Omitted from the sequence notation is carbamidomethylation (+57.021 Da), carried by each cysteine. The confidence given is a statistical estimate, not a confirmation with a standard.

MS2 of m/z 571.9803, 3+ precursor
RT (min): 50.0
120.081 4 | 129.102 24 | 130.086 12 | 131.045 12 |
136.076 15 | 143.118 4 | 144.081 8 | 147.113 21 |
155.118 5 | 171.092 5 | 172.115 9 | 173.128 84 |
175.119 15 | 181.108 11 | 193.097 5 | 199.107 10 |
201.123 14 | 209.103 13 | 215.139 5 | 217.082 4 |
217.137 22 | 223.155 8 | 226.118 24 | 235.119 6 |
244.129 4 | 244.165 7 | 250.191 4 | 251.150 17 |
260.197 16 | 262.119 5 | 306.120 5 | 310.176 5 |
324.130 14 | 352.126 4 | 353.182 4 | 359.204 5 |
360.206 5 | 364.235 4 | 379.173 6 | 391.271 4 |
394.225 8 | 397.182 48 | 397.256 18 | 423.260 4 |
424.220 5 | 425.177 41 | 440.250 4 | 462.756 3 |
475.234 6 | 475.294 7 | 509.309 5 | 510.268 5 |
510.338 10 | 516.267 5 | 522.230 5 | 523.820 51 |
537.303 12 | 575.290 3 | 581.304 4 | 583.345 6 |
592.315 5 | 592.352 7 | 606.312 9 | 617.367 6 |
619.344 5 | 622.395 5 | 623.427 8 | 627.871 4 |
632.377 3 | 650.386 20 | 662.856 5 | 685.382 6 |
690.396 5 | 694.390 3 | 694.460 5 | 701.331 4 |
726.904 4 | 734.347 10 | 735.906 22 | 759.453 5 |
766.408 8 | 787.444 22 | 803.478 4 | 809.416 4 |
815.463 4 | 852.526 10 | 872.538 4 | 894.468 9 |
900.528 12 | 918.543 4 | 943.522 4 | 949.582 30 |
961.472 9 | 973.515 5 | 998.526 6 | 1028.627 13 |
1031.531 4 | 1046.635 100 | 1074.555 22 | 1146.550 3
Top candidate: [+43.0058]-SITDAHPPGTAILHIK
Match confidence: confident, 99%
Other contenders: none
Modifications: carbamylation on the N-terminus | Elemental formula: C76H124N22O23 | Explained intensity: 44% | Observed mass: 1712.919 Da
Explained peaks: y1-H2O (129.102), y1-NH3 (130.086), b1 (131.045), y1 (147.113), b2-H2O (226.118), b2 (244.129), y2 (260.197), internal DAH (324.130), internal PPGT (353.182), internal ILH (364.235), y3 (397.256), internal PPGTA (424.220), internal TDAH (425.177), internal PGTAI (440.250), y9 2+ (475.294), y4 (510.338), y10 2+ (523.820), internal PPGTAI (537.303), y11-H2O 2+ (583.345), y11 2+ (592.352), y5 (623.427), y12 2+ (627.871), y13 2+ (685.382), y6 (694.460), y14-H2O 2+ (726.904), y14 2+ (735.906), y8 (852.526), y9 (949.582), y10-H2O (1028.627), y10 (1046.635)

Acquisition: Species of origin: Homo sapiens. Sample conditions: clinical group: histologically normal; time: adult; material: CD4+ T cells; extract: basic reversed-phase peptide fractionation; method: basic reversed-phase fractionation, LTQ Orbitrap Elite; fraction: 22. The proteins were cleaved with trypsin. Ions fragmented via HCD.